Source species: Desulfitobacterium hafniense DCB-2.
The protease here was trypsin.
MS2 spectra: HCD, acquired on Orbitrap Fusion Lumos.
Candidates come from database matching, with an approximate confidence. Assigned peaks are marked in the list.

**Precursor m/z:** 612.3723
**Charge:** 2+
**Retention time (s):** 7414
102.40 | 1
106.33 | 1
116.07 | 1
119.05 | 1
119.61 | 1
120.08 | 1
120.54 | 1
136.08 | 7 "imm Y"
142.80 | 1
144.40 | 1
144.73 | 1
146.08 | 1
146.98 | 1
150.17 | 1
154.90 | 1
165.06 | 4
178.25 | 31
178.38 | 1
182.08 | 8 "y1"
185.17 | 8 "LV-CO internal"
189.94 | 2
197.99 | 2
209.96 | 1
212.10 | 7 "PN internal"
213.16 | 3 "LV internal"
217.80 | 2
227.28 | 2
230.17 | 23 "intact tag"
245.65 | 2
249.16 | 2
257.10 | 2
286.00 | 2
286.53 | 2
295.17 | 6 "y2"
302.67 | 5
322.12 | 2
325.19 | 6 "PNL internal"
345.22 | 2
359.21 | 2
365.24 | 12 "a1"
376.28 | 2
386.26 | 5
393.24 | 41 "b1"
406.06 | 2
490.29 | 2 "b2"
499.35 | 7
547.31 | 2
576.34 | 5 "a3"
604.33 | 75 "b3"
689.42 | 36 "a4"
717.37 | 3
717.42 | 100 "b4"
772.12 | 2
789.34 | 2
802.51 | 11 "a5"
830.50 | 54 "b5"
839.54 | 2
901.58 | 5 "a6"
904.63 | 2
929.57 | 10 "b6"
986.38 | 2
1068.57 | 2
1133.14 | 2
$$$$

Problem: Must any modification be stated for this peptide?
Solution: Yes. Mods: a TMT 6/10/11-plex tag on the N-terminus.

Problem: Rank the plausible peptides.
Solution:
* [TMT6plex]-YPNLLVLY, probability 0.99

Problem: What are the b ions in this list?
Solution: b1, b2, b3, b4, b5 and b6.